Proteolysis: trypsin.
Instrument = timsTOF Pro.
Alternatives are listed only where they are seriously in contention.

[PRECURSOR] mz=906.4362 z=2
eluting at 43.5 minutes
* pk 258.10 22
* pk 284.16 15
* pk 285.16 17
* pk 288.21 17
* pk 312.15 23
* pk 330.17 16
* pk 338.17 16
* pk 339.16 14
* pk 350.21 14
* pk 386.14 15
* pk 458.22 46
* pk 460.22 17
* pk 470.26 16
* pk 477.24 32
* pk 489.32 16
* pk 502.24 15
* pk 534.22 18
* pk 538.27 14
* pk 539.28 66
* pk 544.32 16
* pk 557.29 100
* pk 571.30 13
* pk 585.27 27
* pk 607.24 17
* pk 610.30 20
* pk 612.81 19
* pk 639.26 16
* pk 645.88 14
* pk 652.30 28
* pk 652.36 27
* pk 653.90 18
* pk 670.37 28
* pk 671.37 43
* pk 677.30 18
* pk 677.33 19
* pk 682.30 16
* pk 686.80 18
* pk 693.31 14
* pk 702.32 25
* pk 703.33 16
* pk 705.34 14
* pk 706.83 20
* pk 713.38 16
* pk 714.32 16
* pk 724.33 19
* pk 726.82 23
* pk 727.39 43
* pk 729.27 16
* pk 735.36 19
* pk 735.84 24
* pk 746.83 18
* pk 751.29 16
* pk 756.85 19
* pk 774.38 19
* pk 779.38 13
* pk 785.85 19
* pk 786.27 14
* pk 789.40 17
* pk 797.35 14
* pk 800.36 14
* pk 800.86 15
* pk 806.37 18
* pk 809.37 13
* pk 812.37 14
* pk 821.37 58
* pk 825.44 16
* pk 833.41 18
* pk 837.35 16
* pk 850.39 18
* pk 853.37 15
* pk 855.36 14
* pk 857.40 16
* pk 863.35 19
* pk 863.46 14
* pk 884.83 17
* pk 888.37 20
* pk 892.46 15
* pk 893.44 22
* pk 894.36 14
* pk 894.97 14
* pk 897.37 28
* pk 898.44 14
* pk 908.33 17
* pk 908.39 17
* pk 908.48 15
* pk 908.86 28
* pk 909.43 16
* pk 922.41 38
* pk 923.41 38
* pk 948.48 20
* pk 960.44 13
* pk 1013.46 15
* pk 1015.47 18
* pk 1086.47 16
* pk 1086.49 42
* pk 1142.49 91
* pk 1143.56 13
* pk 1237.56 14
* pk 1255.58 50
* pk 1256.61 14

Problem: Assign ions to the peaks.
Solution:
  557.29 b5+
  1142.49 y10+
  539.28 b5-H2O+
  821.37 y7+
  1255.58 y11+
  458.22 b4+
  727.39 b7+
  923.41 y8+ isotope
  922.41 y8+
  477.24 y4+
  652.36 b6-H2O+
  312.15 b3-NH3+
  806.37 y14++
  470.26 internal-QEVL
  693.31 y6+
  1237.56 y11-H2O+

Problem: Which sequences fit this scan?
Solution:
1. TVQEVLGYTQDTSGWK | almost certain

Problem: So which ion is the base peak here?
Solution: Peak at m/z 557.29, assigned b5+: the first 5 residues (TVQEV), charge 1+.

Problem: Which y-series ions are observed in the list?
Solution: y4, y6, y7, y8, y10, y11 and y14.

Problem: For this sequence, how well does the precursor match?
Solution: Theoretical m/z = 906.4441, thus error = -8.8 ppm.

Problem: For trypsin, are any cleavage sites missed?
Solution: None present.